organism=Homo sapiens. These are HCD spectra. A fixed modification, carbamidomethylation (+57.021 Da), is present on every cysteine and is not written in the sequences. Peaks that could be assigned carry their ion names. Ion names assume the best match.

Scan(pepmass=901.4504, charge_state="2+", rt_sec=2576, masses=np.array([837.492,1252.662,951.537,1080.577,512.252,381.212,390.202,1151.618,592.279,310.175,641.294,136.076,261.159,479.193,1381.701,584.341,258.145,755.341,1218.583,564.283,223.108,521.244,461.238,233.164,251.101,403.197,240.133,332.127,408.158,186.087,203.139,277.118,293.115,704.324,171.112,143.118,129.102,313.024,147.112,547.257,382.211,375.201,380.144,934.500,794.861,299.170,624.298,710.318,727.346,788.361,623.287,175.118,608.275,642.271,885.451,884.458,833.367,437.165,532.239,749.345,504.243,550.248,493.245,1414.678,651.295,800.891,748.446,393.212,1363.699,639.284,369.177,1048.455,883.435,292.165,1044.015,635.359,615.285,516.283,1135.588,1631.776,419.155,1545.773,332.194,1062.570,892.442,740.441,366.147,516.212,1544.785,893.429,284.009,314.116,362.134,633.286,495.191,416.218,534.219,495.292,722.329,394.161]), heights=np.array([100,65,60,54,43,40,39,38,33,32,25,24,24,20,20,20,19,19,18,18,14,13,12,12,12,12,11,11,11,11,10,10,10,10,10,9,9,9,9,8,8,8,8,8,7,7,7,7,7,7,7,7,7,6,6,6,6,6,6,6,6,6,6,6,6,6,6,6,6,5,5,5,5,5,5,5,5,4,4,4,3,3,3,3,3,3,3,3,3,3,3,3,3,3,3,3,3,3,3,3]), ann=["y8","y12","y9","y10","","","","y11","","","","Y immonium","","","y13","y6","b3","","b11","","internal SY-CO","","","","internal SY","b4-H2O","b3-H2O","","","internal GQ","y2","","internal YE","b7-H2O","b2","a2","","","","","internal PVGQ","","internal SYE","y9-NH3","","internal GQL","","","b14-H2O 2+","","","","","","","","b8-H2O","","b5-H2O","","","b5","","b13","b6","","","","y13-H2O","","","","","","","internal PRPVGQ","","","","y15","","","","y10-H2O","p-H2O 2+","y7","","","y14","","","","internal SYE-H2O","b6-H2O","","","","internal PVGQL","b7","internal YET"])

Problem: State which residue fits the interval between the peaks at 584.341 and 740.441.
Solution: Observed 156.100, residue mass 156.101, matched to arginine (R).

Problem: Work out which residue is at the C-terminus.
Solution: A (alanine).

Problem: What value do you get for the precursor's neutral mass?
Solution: The calculation (m/z − 1.00728) × 2 returns 1800.886 Da.

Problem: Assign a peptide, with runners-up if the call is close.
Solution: GLSYETAENPRPVGQLA
Confidence in the match: 90%